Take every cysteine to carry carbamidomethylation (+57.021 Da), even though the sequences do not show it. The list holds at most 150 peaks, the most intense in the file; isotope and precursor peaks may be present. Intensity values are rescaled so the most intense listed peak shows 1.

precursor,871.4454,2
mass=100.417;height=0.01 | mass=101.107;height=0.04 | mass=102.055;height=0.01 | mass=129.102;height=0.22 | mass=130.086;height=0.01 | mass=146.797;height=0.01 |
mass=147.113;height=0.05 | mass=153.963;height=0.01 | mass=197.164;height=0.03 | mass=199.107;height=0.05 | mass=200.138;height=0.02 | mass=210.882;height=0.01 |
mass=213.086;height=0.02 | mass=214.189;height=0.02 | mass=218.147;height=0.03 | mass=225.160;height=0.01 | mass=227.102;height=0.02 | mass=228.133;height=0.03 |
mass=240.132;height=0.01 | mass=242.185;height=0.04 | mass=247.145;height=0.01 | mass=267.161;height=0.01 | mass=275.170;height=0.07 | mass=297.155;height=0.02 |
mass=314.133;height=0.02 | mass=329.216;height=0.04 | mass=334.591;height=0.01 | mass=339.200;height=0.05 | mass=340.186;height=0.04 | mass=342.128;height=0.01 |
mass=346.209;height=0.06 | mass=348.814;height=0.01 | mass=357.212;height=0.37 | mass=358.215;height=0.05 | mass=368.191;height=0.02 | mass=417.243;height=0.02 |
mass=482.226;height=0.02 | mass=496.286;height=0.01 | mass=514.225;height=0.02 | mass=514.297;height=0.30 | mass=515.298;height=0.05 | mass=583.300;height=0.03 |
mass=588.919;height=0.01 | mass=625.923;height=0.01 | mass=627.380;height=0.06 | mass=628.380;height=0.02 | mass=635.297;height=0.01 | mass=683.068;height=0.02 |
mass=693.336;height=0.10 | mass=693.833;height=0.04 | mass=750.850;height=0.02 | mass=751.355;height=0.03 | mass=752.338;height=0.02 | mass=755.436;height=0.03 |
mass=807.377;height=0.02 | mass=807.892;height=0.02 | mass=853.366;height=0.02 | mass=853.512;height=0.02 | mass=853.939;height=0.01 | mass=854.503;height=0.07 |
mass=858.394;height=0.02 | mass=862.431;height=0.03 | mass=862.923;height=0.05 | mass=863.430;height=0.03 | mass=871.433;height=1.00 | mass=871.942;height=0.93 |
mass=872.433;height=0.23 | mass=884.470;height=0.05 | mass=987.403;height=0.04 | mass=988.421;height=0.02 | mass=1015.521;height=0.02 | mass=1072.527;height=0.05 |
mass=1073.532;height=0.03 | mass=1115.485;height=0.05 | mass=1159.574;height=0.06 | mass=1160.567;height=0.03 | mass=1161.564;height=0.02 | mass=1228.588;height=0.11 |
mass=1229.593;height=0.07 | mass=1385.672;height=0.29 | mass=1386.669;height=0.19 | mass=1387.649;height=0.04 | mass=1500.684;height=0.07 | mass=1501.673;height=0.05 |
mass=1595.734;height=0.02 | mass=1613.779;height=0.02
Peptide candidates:
- KIDPESGMEQLPAAGAK | 0.99
Modifications: none
Molecular formula: C74H124N20O26S
Calculated monoisotopic mass: 1740.8716 Da
Mass error: +2.6 ppm
Intensity explained: 86%
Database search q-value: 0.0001
Protein match: Lipoxygenase (AXG93_4776s1140, A0A176VTJ9)
Protein's organism: Marchantia polymorpha
Measured neutral mass: 1740.876 Da
Residues the ladder does not order: P4-E5
Fragment assignments:
m/z 147.113: y1
m/z 218.147: y2
m/z 275.170: y3
m/z 346.209: y4
m/z 417.243: y5
m/z 514.297: y6
m/z 627.380: y7
m/z 755.436: y8
m/z 884.470: y9
m/z 1015.521: y10
m/z 1072.527: y11
m/z 1159.574: y12
m/z 1385.672: y14
m/z 693.336: y14++
m/z 1500.684: y15
m/z 750.850: y15++
m/z 1613.779: y16
m/z 242.185: b2
m/z 357.212: b3
m/z 583.300: b5
m/z 858.394: b8
m/z 1115.485: b10
m/z 1228.588: b11
m/z 129.102: y1-H2O
m/z 130.086: y1-NH3
m/z 200.138: y2-H2O
m/z 225.160: b2-NH3
m/z 339.200: b3-H2O
m/z 340.186: b3-NH3
m/z 101.107: a1
m/z 214.189: a2
m/z 329.216: a3
m/z 862.431: p-H2O++
m/z 862.923: p-NH3++
m/z 871.433: p++
m/z 199.107: PE-CO internal
m/z 213.086: DP internal
m/z 227.102: PE internal
m/z 240.132: PAA internal
m/z 297.155: PAAG internal
m/z 314.133: PES internal
m/z 342.128: DPE internal
m/z 368.191: PAAGA internal
m/z 102.055: imm. E
m/z 358.215: b3 13C
m/z 515.298: y6 13C
m/z 628.380: y7 13C
m/z 693.833: y14++ 13C
m/z 751.355: y15++ 13C
m/z 863.430: p-NH3++ 13C
m/z 871.942: p++ 13C
m/z 1073.532: y11 13C
m/z 1160.567: y12 13C
m/z 1161.564: y12 13C2
m/z 1229.593: b11 13C
m/z 1386.669: y14 13C

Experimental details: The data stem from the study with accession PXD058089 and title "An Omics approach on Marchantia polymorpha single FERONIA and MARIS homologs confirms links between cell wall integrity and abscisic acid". The sample comes from Marchantia polymorpha. Sample details: run type: fraction series; material: thallus with rhizoids; pooled conditions: Tak-1, Tak-2, Mpfer-1, Mpmri-1; extract: strong cation exchange fractionation; fraction: SCX fraction 6. Protease: trypsin. These are HCD spectra acquired on Q Exactive Plus.